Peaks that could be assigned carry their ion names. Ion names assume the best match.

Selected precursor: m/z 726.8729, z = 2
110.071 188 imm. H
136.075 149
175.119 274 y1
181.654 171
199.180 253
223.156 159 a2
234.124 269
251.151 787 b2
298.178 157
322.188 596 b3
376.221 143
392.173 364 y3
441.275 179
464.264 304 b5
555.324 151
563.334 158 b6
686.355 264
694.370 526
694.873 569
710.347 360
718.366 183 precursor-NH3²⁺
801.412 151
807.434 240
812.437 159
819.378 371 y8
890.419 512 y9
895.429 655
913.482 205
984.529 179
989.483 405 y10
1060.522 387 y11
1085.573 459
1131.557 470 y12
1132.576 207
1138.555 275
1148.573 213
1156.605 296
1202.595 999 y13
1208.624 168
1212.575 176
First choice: LHAAAVAAAVADC[Carbamidomethyl]GR
Probability: 99%
PTMs: carbamidomethylation on C13
Monoisotopic mass: 1451.7303 Da
Error: +0.6 ppm
Explained intensity: 48%
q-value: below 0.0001
From protein: Chromosome partition protein Smc (smc, P9WGF3)
Residues: 842-856
Neutral mass: 1451.731 Da
Order not fixed by the main ion series: L1-H2, A8-D12, C13-G14
Probable co-eluting peptide: IINTSSGAGLQGSVGQGNYSAAK [z=3] - 376.221 (y4), 710.347 (y7), 801.412 (b9), 895.429 (y9), 1138.555 (y12)

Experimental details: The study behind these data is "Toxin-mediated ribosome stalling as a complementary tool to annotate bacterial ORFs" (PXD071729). Sample species: Mycobacterium tuberculosis H37Rv. The enzyme used for digestion was trypsin. Mass spectrometer: Orbitrap Eclipse.